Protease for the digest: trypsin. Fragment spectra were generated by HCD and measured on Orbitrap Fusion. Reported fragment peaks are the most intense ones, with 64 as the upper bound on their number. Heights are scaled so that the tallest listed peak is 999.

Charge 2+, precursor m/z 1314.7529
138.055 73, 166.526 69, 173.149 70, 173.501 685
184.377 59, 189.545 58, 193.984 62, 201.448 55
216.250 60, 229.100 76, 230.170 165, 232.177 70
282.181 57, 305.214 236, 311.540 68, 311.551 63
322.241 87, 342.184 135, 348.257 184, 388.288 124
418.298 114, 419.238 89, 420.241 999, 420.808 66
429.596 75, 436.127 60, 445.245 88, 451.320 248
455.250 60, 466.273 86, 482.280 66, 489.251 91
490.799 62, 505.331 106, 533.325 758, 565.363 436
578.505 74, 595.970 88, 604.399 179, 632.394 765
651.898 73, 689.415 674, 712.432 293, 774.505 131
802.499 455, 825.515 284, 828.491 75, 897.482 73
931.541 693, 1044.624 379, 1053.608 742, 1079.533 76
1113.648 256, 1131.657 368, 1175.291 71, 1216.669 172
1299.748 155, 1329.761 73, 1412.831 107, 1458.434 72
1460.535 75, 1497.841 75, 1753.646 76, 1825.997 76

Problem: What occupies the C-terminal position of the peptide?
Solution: Residue: lysine (K).

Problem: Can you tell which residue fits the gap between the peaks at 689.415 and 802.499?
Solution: For a gap of 113.084, the match is leucine or isoleucine (L/I), with residue mass 113.084.

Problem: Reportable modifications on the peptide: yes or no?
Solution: Modified: yes (a TMTpro tag on the N-terminus and a TMTpro tag on K18).

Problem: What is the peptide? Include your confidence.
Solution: (tmtpro)-DLVGLELSPALYPMLFNK(tmtpro) (firm)

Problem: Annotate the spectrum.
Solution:
int. PM: 229.10
int. PAL: 282.18
intact tag: 305.21
int. PML: 342.18
b1: 420.24
int. PALY: 445.25
y1: 451.32
int. PMLF: 489.25
a2: 505.33
b2: 533.33
y2: 565.36
a3: 604.40
b3: 632.39
b4: 689.42
y3: 712.43
a5: 774.51
b5: 802.50
y4: 825.52
b6: 931.54
b7: 1044.62
y6: 1053.61
b8-H2O: 1113.65
b8: 1131.66
y7: 1216.67
b10: 1299.75
y8: 1329.76
b11: 1412.83
y10: 1497.84

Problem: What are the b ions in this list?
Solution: b1, b2, b3, b4, b5, b6, b7, b8, b10 and b11.

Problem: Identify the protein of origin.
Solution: Neurofibromin (Nf1, P97526), residues 921 to 938.

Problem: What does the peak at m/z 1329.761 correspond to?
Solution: The annotation at m/z 1329.761 is y8, which stands for the last 8 residues (LYPMLFNK), charge 1+.